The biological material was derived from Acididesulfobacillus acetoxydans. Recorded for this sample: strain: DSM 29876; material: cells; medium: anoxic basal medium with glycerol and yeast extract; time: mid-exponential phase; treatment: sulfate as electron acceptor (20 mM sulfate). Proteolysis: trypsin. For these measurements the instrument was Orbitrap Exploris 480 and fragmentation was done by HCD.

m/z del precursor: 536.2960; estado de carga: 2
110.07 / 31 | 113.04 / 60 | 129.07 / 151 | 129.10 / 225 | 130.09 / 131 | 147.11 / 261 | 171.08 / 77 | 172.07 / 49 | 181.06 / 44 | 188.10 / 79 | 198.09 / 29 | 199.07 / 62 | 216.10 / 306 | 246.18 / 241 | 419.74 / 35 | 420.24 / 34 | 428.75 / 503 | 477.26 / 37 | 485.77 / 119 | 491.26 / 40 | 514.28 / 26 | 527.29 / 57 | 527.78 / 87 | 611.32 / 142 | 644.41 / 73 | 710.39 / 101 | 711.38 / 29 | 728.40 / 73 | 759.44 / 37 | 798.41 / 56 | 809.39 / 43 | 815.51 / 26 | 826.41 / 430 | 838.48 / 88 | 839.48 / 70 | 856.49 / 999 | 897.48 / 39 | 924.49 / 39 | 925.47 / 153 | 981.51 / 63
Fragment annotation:
129.10,y1-H2O
130.09,y1-NH3
147.11,y1
188.10,a2
198.09,b2-H2O
199.07,b2-NH3
216.10,b2
246.18,y2
419.74,y7-H2O++
420.24,y7-NH3++
428.75,y7++
477.26,y8-NH3++
485.77,y8++
527.29,precursor-H2O++
527.78,precursor-NH3++
611.32,int. PDRLE
644.41,y5
710.39,int. PDRLEV
759.44,y6
798.41,a7
809.39,b7-NH3
826.41,b7
838.48,y7-H2O
856.49,y7
897.48,a8
925.47,b8
Best hit: TNPDRLEVK, confident
Modifications: none
Calculated monoisotopic mass: 1070.5720 Da
Cleavages seen: 6 of 8
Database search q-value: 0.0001
From protein: Large ribosomal subunit protein bL33 (rpmG, A0A8S0XAM7)
Organism: Acididesulfobacillus acetoxydans
Neutral mass: 1070.577 Da
Order taken from the database: R5-E7